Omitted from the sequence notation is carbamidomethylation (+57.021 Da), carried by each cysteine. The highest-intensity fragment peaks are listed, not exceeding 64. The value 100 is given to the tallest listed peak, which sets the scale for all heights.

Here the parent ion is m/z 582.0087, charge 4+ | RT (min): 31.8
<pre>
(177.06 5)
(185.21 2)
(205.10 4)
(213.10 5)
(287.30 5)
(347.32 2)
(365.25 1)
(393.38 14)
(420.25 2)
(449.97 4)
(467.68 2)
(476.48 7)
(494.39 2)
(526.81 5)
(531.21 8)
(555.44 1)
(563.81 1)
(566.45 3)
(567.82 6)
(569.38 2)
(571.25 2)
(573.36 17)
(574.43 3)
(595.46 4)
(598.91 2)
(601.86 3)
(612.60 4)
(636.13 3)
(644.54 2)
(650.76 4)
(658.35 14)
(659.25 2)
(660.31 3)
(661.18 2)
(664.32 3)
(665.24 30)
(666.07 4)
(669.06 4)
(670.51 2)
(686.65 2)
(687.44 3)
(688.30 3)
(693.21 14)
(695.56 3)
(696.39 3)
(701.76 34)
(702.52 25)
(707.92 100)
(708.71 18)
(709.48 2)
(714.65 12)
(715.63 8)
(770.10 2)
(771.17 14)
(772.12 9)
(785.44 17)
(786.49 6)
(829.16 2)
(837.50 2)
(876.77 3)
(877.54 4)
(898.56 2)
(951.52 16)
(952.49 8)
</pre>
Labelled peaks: y3 +TAR 347.32, y4 +E 476.48, y5 +P 573.36, y6 +D 688.30, y7 +P 785.44, y7²⁺ 393.38, y8 +L 898.56, y17³⁺ 665.24, y18³⁺ +Q 707.92, b2 +GF 205.10, b4 +QS 420.25, b12²⁺ 714.65, b13²⁺ +L 771.17, y18-H2O³⁺ 701.76, a2 177.06, y5+i 574.43, y7+i 786.49
Best candidate: GFQSIHESDM[+15.9949]LLLPDPETAR + an iron(III) ion in place of three protons (+52.911 Da) (site open)
How sure: 0.90
Source protein: Glutamine synthetase (glnA1, P9WN39)
Protein's organism: Mycobacterium tuberculosis

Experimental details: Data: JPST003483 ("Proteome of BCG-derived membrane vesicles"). The specimen is from Mycobacterium tuberculosis variant bovis BCG. Sample details: strain: BCG; material: membrane vesicles; extract: SDS-PAGE in-gel tryptic digest. Digestion: trypsin. MS/MS acquired on LTQ Orbitrap Velos Pro. Fragment m/z values are accurate only to about 0.5.